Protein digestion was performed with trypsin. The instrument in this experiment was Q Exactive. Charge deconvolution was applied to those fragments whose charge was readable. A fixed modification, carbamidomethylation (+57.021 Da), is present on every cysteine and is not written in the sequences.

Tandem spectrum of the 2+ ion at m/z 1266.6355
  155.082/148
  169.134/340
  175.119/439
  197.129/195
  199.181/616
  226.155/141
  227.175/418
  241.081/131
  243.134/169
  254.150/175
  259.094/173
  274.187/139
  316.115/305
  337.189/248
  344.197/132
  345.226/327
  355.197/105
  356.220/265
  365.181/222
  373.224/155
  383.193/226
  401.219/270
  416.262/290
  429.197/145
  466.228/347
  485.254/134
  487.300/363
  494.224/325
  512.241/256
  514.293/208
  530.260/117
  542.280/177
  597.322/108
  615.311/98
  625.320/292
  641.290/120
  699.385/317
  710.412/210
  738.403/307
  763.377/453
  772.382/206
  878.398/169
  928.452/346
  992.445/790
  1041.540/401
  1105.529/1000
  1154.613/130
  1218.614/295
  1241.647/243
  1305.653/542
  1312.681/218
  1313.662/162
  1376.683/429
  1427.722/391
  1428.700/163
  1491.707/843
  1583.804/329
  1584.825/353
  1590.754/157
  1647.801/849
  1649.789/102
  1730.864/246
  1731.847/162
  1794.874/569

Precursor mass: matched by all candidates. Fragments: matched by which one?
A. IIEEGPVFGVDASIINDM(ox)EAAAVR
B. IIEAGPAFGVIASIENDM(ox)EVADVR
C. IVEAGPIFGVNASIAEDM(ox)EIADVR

A fits best. Matches among the b and y ions: 21 for A, 4 for B and 2 for C.

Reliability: 99%
Fragment assignments: y10 at 1105.529; y16 at 1647.801; y14 at 1491.707; y9 at 992.445; a2 at 199.181; y17 at 1794.874; y12 at 1305.653; y7 at 763.377; y1 at 175.119; y13 at 1376.683; b2 at 227.175; b14 at 1427.722; y5 at 487.300; y9-CH4SO at 928.452; PV-CO internal at 169.134; y16-CH4SO at 1583.804; y3 at 345.226; b7 at 738.403; EEG internal at 316.115; y11 at 1218.614; y4 at 416.262; GPVF internal at 401.219; b3 at 356.220; y17-CH4SO at 1730.864; y12-CH4SO at 1241.647; EGPV internal at 383.193; y13-CH4SO at 1312.681; a7 at 710.412; PV internal at 197.129; b5 at 542.280; GPV internal at 254.150; EE internal at 259.094; y8 at 878.398; IE internal at 243.134; GP internal at 155.082; IEEG internal at 429.197; y2 at 274.187; b4 at 485.254; PVF internal at 344.197; EE-H2O internal at 241.081; y11-CH4SO at 1154.613; PVFGVD internal at 615.311